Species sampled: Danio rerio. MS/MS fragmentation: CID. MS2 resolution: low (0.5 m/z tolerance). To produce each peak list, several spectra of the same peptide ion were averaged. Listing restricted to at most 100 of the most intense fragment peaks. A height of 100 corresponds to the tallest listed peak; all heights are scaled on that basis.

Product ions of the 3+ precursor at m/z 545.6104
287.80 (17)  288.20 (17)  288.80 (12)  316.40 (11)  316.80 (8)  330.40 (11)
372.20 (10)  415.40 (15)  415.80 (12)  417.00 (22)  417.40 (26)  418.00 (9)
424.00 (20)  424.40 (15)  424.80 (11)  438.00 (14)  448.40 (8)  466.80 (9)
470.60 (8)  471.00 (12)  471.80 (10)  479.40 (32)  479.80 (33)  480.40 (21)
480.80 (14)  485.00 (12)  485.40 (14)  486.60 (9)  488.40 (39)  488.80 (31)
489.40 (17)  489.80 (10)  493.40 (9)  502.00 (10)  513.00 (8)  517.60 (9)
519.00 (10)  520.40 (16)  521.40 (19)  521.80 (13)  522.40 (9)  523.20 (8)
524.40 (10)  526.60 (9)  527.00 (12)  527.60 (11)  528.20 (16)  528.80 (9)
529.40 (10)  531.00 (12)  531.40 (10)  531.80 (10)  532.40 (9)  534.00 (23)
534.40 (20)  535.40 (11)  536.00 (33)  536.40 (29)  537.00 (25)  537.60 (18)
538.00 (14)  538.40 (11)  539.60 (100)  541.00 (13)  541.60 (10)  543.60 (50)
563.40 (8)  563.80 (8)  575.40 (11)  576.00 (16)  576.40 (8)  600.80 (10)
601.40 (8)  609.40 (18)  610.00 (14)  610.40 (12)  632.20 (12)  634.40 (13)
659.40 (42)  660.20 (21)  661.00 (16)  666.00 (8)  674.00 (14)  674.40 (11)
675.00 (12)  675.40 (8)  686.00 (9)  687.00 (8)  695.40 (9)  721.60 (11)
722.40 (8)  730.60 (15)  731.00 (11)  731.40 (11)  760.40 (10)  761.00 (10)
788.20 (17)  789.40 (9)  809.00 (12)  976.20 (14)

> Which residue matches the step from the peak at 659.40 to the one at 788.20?
The gap is 128.80, which matches glutamate (E), residue mass 129.04.

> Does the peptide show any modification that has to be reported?
Yes, it has oxidation on M5.

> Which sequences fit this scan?
RNTLM(ox)QSEIEELR (0.99)

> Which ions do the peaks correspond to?
p-H2O+++ = 539.60; y5 = 659.40; b8++ = 488.40; b8-H2O++ = 479.80; y2 = 288.20; y6 = 788.20; b7++ = 424.40; b5 or y10++ = 632.20; b12++ or y12-H2O++ = 731.00; b6 = 760.40; b3 = 372.20

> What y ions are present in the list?
y2, y5 and y6.

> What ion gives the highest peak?
That peak, m/z 539.60, is p-H2O+++: the whole peptide after loss of water.

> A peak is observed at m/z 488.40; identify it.
That's b8++ at m/z 488.40, in other words the first 8 residues (RNTLMQSE), charge 2+.

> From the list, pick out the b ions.
b3, b6, b7 and b8.